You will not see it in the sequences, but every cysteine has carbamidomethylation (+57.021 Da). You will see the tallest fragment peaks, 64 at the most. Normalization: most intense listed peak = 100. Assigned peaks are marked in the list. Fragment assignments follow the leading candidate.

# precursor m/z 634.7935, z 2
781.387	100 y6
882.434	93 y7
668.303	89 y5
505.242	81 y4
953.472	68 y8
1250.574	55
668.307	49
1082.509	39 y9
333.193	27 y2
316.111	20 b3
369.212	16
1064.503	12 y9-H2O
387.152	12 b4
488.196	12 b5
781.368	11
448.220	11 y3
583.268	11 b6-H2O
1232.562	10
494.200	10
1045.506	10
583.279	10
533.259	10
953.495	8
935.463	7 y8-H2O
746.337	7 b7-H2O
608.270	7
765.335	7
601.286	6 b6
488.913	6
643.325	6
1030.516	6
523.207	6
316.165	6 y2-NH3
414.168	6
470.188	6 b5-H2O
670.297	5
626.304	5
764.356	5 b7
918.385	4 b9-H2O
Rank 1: GEEATLYGDWK (prob. 99%)
Mods: none | Formula: C57H81N13O20 | Precursor mass error: +0.3 ppm | Observed mass: 1267.572 Da | Order taken from the database: G1-E2, W10-K11

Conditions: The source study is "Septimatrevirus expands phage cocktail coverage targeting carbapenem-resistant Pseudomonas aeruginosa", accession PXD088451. Proteins extracted in SDT buffer at 95°C, FASP digestion with trypsin, peptides extracted with formic acid/acetonitrile into PEG-preloaded vials; nanoLC (RSLC, 2-column, 108 min) DDA on timsTOF HT. Digestion: trypsin. Spectrometer: timsTOF HT.